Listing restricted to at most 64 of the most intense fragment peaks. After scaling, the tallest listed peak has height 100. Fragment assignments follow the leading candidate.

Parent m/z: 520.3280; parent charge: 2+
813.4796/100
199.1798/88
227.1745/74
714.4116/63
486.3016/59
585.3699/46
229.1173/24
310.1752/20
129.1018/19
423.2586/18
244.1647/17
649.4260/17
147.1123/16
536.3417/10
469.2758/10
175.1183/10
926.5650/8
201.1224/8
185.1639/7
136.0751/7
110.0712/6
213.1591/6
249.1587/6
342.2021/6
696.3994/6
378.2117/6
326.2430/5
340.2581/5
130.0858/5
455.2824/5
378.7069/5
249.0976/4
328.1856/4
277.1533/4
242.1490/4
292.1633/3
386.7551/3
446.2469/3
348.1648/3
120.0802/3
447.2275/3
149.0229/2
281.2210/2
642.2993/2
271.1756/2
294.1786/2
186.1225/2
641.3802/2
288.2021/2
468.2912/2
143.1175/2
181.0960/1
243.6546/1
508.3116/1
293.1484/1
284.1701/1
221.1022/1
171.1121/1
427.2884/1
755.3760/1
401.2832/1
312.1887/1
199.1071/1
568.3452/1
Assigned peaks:
| m/z | ion |
|---|---|
| 175.1183 | y(1)+ |
| 288.2021 | y(2)+ |
| 486.3016 | y(4)+ |
| 243.6546 | y(4)++ |
| 585.3699 | y(5)+ |
| 714.4116 | y(6)+ |
| 813.4796 | y(7)+ |
| 926.5650 | y(8)+ |
| 227.1745 | b(2)+ |
| 326.2430 | b(3)+ |
| 455.2824 | b(4)+ |
| 271.1756 | y(2)-NH3+ |
| 468.2912 | y(4)-H2O+ |
| 469.2758 | y(4)-NH3+ |
| 568.3452 | y(5)-NH3+ |
| 696.3994 | y(6)-H2O+ |
| 536.3417 | b(5)-H2O+ |
| 199.1798 | a(2)+ |
| 427.2884 | a(4)+ |
| 171.1121 | PT-CO internal |
| 181.0960 | PT-H2O internal |
| 185.1639 | LV-CO internal |
| 199.1071 | PT internal |
| 201.1224 | VE-CO internal |
| 213.1591 | LV internal |
| 229.1173 | VE internal |
| 294.1786 | PTL-H2O internal |
| 310.1752 | VEV-H2O internal |
| 312.1887 | PTL internal |
| 328.1856 | VEV internal |
| 342.2021 | LVE internal |
Peptide matches:
  LLVEVPTLR	0.99
Monoisotopic mass: 1038.6437 Da
Error: -2.2 ppm
Bonds covered: 7 of 8
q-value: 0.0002
Protein match: Isochorismate synthase MenF (menF, Q9KQM2)
Location: 141-149
Stretches of unproven order: P6-T7

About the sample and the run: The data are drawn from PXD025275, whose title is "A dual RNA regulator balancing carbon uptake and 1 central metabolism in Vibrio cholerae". The sample was sourced from Vibrio cholerae O1 biovar El Tor str. N16961. Sample details: material: cell lysate immunoprecipitate; genotype: wild type with SPA-tagged vcdP over-expression plasmid; treatment: anti-FLAG pull-down; medium: LB; time: mid-log phase. Proteins were digested with trypsin. Recorded with HCD fragmentation (instrument: Q Exactive Plus).